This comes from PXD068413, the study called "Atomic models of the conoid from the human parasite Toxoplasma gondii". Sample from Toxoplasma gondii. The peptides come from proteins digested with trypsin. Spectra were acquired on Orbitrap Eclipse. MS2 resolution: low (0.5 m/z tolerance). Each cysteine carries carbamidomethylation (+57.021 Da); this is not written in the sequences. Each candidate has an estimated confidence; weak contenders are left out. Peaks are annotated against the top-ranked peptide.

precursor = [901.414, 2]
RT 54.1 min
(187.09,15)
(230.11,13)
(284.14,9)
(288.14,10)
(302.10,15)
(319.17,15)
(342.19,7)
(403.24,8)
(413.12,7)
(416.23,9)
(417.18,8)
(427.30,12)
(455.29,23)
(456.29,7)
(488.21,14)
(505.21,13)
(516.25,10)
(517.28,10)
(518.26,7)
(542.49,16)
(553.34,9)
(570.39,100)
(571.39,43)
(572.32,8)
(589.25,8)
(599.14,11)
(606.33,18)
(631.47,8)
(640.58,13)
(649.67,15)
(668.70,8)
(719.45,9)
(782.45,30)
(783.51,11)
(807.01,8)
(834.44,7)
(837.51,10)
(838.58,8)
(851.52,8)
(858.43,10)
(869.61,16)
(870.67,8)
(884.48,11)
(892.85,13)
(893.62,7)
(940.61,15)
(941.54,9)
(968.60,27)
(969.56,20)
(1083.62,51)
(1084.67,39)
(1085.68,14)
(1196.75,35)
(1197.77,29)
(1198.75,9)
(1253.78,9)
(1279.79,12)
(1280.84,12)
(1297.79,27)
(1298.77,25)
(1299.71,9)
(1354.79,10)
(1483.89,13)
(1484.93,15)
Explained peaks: 319.17: y3+ +NN(+0.98)A, 505.21: y5+ +GE, 606.33: y6+ +T, 719.45: y7+ +L, 834.44: y8+ +D, 342.19: b3+ +RQG, 455.29: b4+ +I, 570.39: b5+ +D, 782.45: b7+ +PD, 869.61: b8+ +S, 968.60: b9+ +V, 1083.62: b10+ +D, 1196.75: b11+ +L, 599.14: b11++, 1297.79: b12+ +T, 1354.79: b13+ +G, 1483.89: b14+ +E, 187.09: y2-H2O+, 302.10: y3-NH3+, 488.21: y5-NH3+, 589.25: y6-NH3+, 553.34: b5-NH3+, 851.52: b8-H2O+, 1279.79: b12-H2O+, 427.30: a4+, 940.61: a9+, 542.49: a5+ or b10++, 456.29: b4+ M+1, 571.39: b5+ M+1, 783.51: b7+ M+1, 870.67: b8+ M+1, 969.56: b9+ M+1, 1084.67: b10+ M+1, 1197.77: b11+ M+1, 1298.77: b12+ M+1, 1484.93: b14+ M+1
Peptide: RQGIDPDSVDLTGENN(+0.98)A, 0.75; RQGIDPDSVDLTGEN(+0.98)NA, 0.20
Source protein: Transmembrane protein (TGME49_263630, A0A125YIA2) | Protein's organism: Toxoplasma gondii